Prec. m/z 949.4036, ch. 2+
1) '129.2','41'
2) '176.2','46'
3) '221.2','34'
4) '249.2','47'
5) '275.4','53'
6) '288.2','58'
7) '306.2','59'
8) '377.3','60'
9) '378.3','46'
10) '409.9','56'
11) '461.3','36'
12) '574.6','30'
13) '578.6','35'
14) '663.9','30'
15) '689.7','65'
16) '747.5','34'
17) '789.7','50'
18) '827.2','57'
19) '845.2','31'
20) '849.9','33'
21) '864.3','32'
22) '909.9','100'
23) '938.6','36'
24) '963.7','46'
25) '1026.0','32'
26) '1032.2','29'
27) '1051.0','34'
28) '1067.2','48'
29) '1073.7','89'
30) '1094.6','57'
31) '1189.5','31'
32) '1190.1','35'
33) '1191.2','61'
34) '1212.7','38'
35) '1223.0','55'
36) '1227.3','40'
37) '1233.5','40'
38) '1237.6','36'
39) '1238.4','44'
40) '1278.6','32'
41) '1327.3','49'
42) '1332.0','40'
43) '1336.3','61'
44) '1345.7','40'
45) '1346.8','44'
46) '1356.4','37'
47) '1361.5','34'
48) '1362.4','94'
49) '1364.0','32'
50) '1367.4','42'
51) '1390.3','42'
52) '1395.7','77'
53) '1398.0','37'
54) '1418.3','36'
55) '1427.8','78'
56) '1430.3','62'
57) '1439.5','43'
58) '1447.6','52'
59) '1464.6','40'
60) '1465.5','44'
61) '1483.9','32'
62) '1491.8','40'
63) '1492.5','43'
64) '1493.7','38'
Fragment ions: no assignments
Top candidate: unassigned
Precursor neutral mass: 1896.793 Da

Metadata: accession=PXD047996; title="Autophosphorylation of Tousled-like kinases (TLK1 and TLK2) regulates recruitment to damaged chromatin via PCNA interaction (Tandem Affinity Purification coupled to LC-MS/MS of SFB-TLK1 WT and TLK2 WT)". Organism(s): Homo sapiens. Sample conditions: strain: HEK293T; material: cell lysate, soluble fraction; genotype: overexpression of SFB-tagged TLK1 wild type; treatment: bait SFB-TLK1; time: 24 hours after transfection; medium: DMEM with 10% fetal bovine serum; extract: tandem affinity purification (streptavidin, S-protein). The experiment used Orbitrap Fusion as its mass spectrometer. The fragment scans are low resolution (about ±0.5 m/z).